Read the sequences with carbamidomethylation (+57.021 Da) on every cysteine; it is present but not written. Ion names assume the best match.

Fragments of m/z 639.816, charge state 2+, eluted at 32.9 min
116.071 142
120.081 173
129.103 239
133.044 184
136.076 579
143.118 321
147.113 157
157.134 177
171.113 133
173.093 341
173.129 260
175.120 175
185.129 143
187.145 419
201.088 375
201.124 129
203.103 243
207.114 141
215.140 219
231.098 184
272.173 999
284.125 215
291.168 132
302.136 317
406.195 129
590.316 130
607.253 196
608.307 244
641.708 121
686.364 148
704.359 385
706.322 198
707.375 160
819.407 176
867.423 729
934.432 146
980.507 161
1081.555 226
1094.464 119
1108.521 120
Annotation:
mz,ion
143.12,a2
129.10,y1-H2O
147.11,y1
171.11,b2
201.12,y2-NH3
1108.52,y10
Suggested sequence: AVTDTVDIMDAK 0.60

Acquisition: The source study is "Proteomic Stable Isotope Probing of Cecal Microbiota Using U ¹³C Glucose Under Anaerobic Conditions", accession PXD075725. Sample details: organism: mouse cecal microbiota; treatment: 100% U-13C glucose labelling; medium: deoxygenated M9 medium with 0.3 g/L sodium thioglycolate; setting: anaerobic incubation. The enzyme used for digestion was trypsin. Fragmentation by HCD; spectra measured on Orbitrap Fusion Lumos.